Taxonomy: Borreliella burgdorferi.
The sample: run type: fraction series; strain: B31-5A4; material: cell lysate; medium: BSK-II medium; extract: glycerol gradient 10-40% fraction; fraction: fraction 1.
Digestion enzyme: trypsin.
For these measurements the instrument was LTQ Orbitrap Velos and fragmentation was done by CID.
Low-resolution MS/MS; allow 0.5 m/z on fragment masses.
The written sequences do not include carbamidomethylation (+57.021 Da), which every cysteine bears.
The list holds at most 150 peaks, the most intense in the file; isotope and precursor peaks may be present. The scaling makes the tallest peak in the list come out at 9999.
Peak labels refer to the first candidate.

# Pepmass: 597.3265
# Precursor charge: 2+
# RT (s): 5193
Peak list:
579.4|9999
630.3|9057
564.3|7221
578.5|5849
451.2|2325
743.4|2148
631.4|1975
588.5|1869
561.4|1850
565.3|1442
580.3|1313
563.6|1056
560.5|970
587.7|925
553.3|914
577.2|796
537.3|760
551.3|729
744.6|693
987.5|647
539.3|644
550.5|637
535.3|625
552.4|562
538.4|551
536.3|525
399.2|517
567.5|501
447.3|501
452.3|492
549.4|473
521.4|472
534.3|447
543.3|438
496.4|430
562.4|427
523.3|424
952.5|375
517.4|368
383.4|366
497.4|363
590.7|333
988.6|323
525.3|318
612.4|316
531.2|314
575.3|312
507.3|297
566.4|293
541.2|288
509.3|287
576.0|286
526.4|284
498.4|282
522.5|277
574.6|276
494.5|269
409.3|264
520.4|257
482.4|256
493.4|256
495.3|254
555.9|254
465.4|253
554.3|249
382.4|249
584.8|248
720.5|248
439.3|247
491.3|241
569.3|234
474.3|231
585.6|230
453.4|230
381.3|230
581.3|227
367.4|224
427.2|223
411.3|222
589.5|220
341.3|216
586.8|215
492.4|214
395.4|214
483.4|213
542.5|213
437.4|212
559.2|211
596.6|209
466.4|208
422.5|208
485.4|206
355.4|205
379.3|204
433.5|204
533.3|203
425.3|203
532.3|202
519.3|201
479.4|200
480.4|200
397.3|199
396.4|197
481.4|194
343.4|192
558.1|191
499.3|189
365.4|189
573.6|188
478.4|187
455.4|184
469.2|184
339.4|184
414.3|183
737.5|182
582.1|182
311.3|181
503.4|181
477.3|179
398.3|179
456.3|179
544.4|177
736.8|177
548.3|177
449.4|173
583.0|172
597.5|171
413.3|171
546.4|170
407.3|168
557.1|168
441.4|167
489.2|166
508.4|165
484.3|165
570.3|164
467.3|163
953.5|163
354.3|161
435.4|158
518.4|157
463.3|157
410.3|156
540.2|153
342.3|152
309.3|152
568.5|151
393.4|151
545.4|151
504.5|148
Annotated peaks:
* 451.2 = y4
* 564.3 = y5 +L
* 952.5 = y9
* 474.3 = b4
* 531.2 = b5 +G
* 630.3 = b6 +V
* 743.4 = b7 +L
* 987.5 = b9 +PF
* 588.5 = parent-H2O++
* 452.3 = y4 isotope
* 565.3 = y5 isotope
* 631.4 = b6 isotope
* 744.6 = b7 isotope
* 953.5 = y9 isotope
* 988.6 = b9 isotope
Top candidate: LKTMGVLPFGM, 99%
Mods: none
Elemental formula: C55H92N12O13S2
Precursor mass error: +3.0 ppm
Backbone bonds with an ion: 6 of 10
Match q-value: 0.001
From protein: Nucleoid-associated protein EbfC (ebfC, O51418)
Location: 89-99
Species: Borreliella burgdorferi
Order not fixed by the main ion series: L1-K2, T3-M4, P8-F9, G10-M11